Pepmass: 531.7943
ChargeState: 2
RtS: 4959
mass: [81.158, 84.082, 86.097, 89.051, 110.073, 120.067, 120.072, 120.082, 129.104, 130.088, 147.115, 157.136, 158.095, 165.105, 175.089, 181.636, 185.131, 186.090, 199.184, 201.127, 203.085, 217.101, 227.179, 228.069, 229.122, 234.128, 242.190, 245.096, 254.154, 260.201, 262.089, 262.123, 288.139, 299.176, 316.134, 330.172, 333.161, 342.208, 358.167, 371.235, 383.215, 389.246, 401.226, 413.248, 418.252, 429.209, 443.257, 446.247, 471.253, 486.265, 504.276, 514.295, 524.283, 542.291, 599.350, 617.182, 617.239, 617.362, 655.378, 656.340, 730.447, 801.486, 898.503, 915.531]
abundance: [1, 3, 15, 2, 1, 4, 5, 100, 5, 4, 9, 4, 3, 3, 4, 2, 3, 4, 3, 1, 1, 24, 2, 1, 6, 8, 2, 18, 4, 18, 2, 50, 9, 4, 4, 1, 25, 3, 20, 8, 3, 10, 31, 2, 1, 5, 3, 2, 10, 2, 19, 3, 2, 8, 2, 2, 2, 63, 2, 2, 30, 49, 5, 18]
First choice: FNAILDELK, 0.99
PTMs: none
Precursor error: -1.6 ppm
Backbone bonds with an ion: 8 of 8
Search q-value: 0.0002
Neutral mass: 1061.574 Da
Annotated peaks: imm K-17 at 84.082 | imm L/I at 86.097 | imm F at 120.082 | y1-18 at 129.104 | y1-17 at 130.088 | y1 at 147.115 | internal AI-28 at 157.136 | internal NA-28 at 158.095 | internal AI at 185.131 | internal NA at 186.090 | internal IL-28 at 199.184 | internal LD-28 at 201.127 | internal IL at 227.179 | internal LD at 229.122 | a2 at 234.128 | y2-18 at 242.190 | b2-17 at 245.096 | y2 at 260.201 | b2 at 262.123 | internal NAI at 299.176 | b3-17 at 316.134 | b3 at 333.161 | internal ILD at 342.208 | internal LDE at 358.167 | y3-18 at 371.235 | y3 at 389.246 | internal AILD at 413.248 | a4 at 418.252 | b4 at 446.247 | internal ILDE at 471.253 | y4-18 at 486.265 | y4 at 504.276 | y5-18 at 599.350 | y5 at 617.362 | y6 at 730.447 | y7 at 801.486 | y8-17 at 898.503 | y8 at 915.531

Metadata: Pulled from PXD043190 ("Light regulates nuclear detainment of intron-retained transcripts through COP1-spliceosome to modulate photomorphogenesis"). Species of origin: Arabidopsis thaliana. Sample details: genotype: DCS3 overexpression (HA tag); treatment: immunoprecipitation bait DCS3 (HA tag). Proteins were cut into peptides with trypsin. Acquisition: HCD on Orbitrap Fusion.